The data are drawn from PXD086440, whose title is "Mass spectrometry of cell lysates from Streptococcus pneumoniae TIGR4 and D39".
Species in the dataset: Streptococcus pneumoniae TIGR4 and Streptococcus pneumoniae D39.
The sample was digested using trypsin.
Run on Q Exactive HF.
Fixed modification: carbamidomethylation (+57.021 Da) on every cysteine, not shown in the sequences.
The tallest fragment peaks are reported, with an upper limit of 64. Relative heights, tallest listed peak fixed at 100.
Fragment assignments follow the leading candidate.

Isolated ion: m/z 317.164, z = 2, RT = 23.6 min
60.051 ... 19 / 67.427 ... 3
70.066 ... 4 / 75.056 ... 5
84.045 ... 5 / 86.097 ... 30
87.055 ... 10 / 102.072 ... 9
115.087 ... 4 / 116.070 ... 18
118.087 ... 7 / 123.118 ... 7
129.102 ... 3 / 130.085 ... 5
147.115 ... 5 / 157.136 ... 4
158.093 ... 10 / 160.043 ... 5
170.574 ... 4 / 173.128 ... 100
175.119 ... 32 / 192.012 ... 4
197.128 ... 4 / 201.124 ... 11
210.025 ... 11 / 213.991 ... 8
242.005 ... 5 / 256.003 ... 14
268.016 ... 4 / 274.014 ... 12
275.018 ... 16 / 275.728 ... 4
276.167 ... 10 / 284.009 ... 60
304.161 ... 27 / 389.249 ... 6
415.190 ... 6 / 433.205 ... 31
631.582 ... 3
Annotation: no assignments
Candidates: no confident match